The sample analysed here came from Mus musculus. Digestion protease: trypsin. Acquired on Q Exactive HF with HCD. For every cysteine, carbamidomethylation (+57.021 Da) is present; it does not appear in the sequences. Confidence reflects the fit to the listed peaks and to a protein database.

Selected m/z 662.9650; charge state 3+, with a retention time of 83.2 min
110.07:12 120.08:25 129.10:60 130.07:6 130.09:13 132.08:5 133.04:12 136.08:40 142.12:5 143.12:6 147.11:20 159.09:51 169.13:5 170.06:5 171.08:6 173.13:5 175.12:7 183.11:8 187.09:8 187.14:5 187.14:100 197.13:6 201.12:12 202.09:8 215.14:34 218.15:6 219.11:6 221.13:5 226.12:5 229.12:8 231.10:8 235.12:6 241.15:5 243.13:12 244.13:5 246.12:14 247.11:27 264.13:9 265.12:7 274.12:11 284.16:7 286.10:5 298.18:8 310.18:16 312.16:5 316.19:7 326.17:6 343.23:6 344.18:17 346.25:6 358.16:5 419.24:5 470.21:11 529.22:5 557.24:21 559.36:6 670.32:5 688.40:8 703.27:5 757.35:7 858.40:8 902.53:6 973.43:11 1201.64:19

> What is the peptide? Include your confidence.
QYWCTFKDTSISCYK
Assignment confidence: 99%

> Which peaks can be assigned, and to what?
147.11 -> y1, 310.18 -> y2, 470.21 -> y3, 557.24 -> y4, 670.32 -> y5, 757.35 -> y6, 858.40 -> y7, 973.43 -> y8, 129.10 -> y1-H2O, 130.09 -> y1-NH3, 274.12 -> b2-H2O, 264.13 -> a2, 120.08 -> immonium F, 133.04 -> immonium C(cam), 136.08 -> immonium Y, 159.09 -> immonium W

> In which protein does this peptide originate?
Fermitin family homolog 2 (Fermt2, Q8CIB5), residues 394 to 408.

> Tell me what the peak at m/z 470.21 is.
The peak at m/z 470.21 is the ion y3, which here means the last 3 residues (CYK), charge 1+.

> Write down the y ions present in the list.
y1, y2, y3, y4, y5, y6, y7 and y8.